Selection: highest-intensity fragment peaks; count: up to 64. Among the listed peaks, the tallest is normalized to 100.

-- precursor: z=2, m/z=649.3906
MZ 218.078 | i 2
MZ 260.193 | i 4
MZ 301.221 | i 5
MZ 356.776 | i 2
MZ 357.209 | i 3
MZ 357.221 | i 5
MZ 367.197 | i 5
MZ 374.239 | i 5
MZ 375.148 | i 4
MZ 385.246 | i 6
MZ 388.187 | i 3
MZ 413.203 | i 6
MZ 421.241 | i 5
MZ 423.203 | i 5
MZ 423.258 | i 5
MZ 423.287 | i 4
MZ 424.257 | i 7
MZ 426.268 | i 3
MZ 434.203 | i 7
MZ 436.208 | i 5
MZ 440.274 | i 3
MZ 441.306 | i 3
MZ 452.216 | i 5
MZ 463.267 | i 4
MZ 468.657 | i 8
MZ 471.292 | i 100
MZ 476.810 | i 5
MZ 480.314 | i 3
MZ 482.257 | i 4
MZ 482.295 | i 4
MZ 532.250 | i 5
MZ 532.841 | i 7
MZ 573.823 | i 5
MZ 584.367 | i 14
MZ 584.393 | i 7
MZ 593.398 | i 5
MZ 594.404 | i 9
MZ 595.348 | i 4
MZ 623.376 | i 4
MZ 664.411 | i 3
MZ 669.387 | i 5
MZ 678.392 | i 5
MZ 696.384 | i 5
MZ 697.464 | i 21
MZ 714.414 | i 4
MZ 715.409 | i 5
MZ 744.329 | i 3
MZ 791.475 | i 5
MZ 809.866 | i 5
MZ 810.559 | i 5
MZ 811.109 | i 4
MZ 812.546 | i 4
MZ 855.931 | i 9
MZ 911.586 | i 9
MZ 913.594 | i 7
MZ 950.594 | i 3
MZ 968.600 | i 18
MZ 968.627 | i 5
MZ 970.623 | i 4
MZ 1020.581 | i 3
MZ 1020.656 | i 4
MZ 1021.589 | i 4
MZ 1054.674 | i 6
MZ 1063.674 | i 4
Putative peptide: TDIGTLLIPNIK (almost certain)
Modified residues: none
Error: +1.0 ppm
Cleavages seen: 8 of 11
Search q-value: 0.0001
Observed mass: 1296.767 Da
Residues the ladder does not order: T1-I3, I11-K12
Ion assignments:
260.193 → y2
357.209 → y3-NH3
374.239 → y3
385.246 → internal IGTL
441.306 → internal TLLI
471.292 → y4
532.841 → y10-NH3++
584.367 → y5
696.384 → b7-H2O
697.464 → y6
714.414 → b7
810.559 → y7
911.586 → y8
950.594 → y9-H2O
968.627 → y9
1020.581 → b10-H2O
1063.674 → y10-H2O

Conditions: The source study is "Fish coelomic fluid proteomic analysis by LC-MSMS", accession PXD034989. Peptides were produced with trypsin as the protease. Spectra from timsTOF Pro.